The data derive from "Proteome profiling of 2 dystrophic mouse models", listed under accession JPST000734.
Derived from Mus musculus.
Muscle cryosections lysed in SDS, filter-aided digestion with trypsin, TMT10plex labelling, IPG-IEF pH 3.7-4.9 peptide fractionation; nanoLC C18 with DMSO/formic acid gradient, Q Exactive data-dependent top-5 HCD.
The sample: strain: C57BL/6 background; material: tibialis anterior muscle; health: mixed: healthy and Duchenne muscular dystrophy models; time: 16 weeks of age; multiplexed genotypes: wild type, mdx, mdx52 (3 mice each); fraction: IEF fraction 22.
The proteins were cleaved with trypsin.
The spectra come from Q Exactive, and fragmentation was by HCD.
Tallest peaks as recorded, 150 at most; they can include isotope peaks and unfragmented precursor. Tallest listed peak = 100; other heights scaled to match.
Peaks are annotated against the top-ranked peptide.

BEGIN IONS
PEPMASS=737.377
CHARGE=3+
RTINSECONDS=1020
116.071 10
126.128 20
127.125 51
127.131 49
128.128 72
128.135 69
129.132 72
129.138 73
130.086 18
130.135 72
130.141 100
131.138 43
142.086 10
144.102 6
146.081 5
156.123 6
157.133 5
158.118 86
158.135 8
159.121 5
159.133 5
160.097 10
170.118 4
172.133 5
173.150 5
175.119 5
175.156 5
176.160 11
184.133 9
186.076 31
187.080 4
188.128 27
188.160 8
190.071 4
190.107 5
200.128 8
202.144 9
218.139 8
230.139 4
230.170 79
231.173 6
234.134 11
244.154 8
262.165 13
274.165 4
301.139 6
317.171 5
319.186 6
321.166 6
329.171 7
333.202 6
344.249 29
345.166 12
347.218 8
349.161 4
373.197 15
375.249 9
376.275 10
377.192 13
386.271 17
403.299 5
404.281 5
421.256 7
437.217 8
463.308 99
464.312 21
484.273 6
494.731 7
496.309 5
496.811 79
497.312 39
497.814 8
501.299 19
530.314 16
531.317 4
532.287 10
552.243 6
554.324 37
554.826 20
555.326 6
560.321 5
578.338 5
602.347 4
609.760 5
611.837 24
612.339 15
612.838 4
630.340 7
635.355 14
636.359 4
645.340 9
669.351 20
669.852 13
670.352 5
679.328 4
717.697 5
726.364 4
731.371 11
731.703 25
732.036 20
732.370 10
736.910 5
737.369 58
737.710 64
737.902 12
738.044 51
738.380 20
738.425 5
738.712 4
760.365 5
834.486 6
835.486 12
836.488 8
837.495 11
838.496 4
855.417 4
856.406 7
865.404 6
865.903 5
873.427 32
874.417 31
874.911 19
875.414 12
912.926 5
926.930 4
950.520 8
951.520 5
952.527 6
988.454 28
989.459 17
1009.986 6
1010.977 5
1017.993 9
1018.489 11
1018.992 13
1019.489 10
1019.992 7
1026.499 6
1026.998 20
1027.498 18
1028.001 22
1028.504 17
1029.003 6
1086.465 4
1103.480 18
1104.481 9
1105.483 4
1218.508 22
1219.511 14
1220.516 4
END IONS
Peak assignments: {"126.128": "reporter ion", "127.125": "reporter ion", "127.131": "reporter ion", "128.128": "reporter ion", "128.135": "reporter ion", "129.132": "reporter ion", "129.138": "reporter ion", "130.135": "reporter ion", "130.141": "reporter ion", "131.138": "reporter ion", "230.170": "tag ion", "231.173": "tag ion M+1", "376.275": "y1", "386.271": "b1", "437.217": "b5^2", "463.308": "y2", "464.312": "y2 M+1", "484.273": "b2-17", "494.731": "b6^2", "496.811": "y5^2", "497.312": "y5^2 M+1", "497.814": "y5^2 M+2", "501.299": "b2", "530.314": "DK(+229.16)G internal", "531.317": "DK(+229.16)G internal M+1", "552.243": "b7^2", "554.324": "y6^2", "554.826": "y6^2 M+1", "555.326": "y6^2 M+2", "560.321": "y3-18", "578.338": "y3", "602.347": "a3", "609.760": "b8^2", "611.837": "y7^2", "612.339": "y7^2 M+1", "612.838": "y7^2 M+2", "630.340": "b3", "635.355": "y4", "636.359": "y4 M+1", "645.340": "DDK(+229.16)G internal", "669.351": "y8^2", "669.852": "y8^2 M+1", "670.352": "y8^2 M+2", "731.371": "p-18^3", "731.703": "p-17^3", "732.036": "p-17^3 M+1", "732.370": "p-17^3 M+2", "855.417": "y11^2", "856.406": "b5-17", "865.404": "b11-18^2", "865.903": "b11-18^2 M+1", "873.427": "b5", "874.417": "b11^2", "874.911": "b11^2 M+1", "875.414": "b11^2 M+2", "912.926": "y12^2", "988.454": "b6", "989.459": "b6 M+1", "1103.480": "b7", "1104.481": "b7 M+1", "1105.483": "b7 M+2", "1218.508": "b8", "1219.511": "b8 M+1", "1220.516": "b8 M+2"}
Sequence: (+229.16)-RDEQDDDDK(+229.16)GDSK(+229.16)
Estimated probability: 99%
Modified residues: a TMT 6/10/11-plex tag on the N-terminus, a TMT 6/10/11-plex tag on K9 and a TMT 6/10/11-plex tag on K13
Theoretical neutral mass: 2209.1067 Da
Explained intensity: 61%
Cleavages seen: 11 of 12
From protein: Golgi phosphoprotein 3 (Golph3, Q9CRA5)
Location: 44-56
Organism: Mus musculus
Neutral mass: 2209.109 Da
Order not fixed by the main ion series: Q4-D5